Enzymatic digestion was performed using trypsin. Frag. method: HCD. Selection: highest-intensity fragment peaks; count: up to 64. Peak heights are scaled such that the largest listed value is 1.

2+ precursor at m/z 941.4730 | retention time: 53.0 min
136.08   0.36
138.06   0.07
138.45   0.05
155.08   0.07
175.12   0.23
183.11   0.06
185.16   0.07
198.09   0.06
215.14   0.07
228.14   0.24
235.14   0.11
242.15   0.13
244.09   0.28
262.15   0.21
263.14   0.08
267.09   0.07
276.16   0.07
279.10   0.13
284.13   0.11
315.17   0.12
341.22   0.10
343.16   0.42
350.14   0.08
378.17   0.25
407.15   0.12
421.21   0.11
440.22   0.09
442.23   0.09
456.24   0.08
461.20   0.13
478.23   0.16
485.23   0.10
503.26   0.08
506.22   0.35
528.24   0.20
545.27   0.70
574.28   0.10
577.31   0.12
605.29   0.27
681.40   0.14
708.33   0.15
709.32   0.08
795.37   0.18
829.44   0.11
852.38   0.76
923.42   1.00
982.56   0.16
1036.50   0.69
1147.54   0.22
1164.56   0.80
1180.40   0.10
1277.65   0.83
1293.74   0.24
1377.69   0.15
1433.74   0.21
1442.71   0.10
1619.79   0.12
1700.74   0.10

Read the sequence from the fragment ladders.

In neutral form, the 2+ precursor at m/z 941.4730 has a mass of 1880.931 Da.

y series, C-terminal residue first, counted from water plus a proton (19.018):
y1 175.12: +156.10 = R
y2 262.15: +87.03 = S
y? 545.27: +283.12 = a gap consistent with P + W
y? 708.33: +163.06 = Y
y? 795.37: +87.04 = S
y? 852.38: +57.01 = G
y? 923.42: +71.04 = A
y? 1036.50: +113.08 = L/I
y? 1164.56: +128.06 = Q
y? 1277.65: +113.09 = L/I
y? 1433.74: +156.09 = a gap consistent with R, or G + V
y? 1619.79: +186.05 = a gap consistent with A + D, or E + G
Subtract the last y ion from the whole peptide (MH+): 262.15 = a gap consistent with V + Y

Beginning at a proton (1.007), read the b ions from the N-terminus:
b2 263.14: +262.13 = a gap consistent with V + Y
b3 378.17: +115.03 = D
b? 506.22: +128.05 = a gap consistent with Q, or A + G
b? 605.29: +99.07 = V

Joining the ladders at b 378.17 and y 1433.74: 71.04 = A
Joining the ladders at b 506.22 and y 1433.74: 57.01 = G

Combined: <gap 262.13>DAGVLQLAGSY<gap 283.12>SR. These steps give only the mass of each gap. I and L are not distinguished.

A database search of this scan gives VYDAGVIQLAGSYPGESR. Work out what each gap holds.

262.13 = VY (calculated 262.132)
283.12 = PGE (calculated 283.117)
Peptide mass: 1880.927 Da (calculated).

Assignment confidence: 99%
Explained peaks: 175.12 = y1, 262.15 = y2, 545.27 = y5, 708.33 = y6, 795.37 = y7, 852.38 = y8, 923.42 = y9, 1036.50 = y10, 1164.56 = y11, 1277.65 = y12, 1433.74 = y14, 1619.79 = y16, 263.14 = b2, 378.17 = b3, 506.22 = b5, 605.29 = b6, 528.24 = y5-NH3, 1147.54 = y11-NH3, 574.28 = y11-NH3^2, 235.14 = a2, 478.23 = a5, 155.08 = int(PG), 228.14 = int(AGV), 242.15 = int(IQ), 244.09 = int(DAG), 279.10 = int(YD), 284.13 = int(PGE), 341.22 = int(VIQ), 343.16 = int(DAGV), 407.15 = int(YDAG), 136.08 = imm(Y)